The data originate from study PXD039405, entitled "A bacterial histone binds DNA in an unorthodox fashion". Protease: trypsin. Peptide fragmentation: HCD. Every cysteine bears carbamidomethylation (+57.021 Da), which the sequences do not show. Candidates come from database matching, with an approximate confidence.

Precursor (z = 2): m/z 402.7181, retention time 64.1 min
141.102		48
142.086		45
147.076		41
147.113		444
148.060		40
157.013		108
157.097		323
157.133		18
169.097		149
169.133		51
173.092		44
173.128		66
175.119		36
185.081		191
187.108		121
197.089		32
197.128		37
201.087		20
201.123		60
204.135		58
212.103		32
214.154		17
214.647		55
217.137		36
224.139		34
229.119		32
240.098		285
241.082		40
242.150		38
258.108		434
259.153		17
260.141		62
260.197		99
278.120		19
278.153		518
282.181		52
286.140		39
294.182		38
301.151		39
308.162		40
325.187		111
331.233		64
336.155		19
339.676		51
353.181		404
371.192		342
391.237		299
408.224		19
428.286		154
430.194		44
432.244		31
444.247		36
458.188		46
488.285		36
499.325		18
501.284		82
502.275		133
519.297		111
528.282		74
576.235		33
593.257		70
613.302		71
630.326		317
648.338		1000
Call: GVEQLMK
Match probability: 0.99
Runners-up: nothing close
Elemental formula: C34H61N9O11S; Monoisotopic mass: 803.4211 Da; Precursor error: +0.6 ppm; Cleavages seen: 5 of 6; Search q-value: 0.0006; Protein match: Transglycosylase SLT domain-containing protein (B9G79_05610, A0A1Z3N6Q1); Protein positions: 349-355; Organism: Bdellovibrio bacteriovorus; Precursor neutral mass: 803.422 Da
Annotation:
648.338: y5
278.153: y2
147.113: y1
258.108: int EQ
353.181: int EQL-H2O
371.192: int EQL
157.097: b2
630.326: y5-H2O
391.237: y3
240.098: int EQ-H2O
519.297: y4
501.284: y4-H2O
260.141: y2-H2O
201.123: int VE-CO
286.140: b3
242.150: int QL
229.119: int VE
214.154: int QL-CO